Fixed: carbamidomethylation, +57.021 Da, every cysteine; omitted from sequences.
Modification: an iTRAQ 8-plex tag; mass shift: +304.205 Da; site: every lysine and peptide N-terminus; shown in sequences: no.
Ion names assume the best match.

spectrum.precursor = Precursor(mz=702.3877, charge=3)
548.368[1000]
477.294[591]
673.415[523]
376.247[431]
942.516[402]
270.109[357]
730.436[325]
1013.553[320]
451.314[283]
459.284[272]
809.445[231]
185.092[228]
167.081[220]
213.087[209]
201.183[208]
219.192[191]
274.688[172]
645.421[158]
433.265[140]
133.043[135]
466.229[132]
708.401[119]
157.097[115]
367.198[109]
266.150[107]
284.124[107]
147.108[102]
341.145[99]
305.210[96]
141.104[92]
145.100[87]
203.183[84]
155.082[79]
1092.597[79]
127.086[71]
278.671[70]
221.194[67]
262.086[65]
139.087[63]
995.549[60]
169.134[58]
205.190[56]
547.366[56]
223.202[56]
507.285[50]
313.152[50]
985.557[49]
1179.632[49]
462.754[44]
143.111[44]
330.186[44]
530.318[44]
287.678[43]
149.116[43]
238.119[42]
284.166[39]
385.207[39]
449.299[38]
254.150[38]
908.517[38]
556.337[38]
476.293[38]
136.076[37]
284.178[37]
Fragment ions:
451.314,y1 +K
548.368,y2 +P
274.688,y2 2+
708.401,y3 +C
809.445,y4 +T
908.517,y5 +V
995.549,y6 +S
1092.597,y7 +P
376.247,b1 +A
477.294,b2 +T
673.415,b4 +PV
730.436,b5 +G
942.516,b7 +PD
1013.553,b8 +A
459.284,b2-H2O
556.337,b3-H2O
1179.632,b10-H2O
449.299,a2
645.421,a4
985.557,a8
127.086,internal-GP-CO
155.082,internal-GP
157.097,internal-VG
167.081,internal-PS-H2O
185.092,internal-PS
213.087,internal-PD
254.150,internal-PVG
262.086,internal-TC
270.109,internal-GPD
284.124,internal-PDA
341.145,internal-GPDA
385.207,internal-PSVT
466.229,internal-PVGPD
133.043,immonium C(cam)
305.210,whole tag
Leading candidate: ATPVGPDAPSVTCPK 0.99
Chemical formula: C78[13C]14H153N23[15N]2O28S | From protein: Procollagen C-endopeptidase enhancer (PCOLCE, A0A8C2Y0C4)

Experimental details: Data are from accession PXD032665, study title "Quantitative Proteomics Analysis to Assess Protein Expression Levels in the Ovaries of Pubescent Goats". The sample derives from Capra hircus. Experimental condition: strain: Anhui white goat; material: ovary; itraq mix: prepubertal and pubertal ovaries. For digestion, trypsin was used. Spectra were acquired on Q Exactive HF.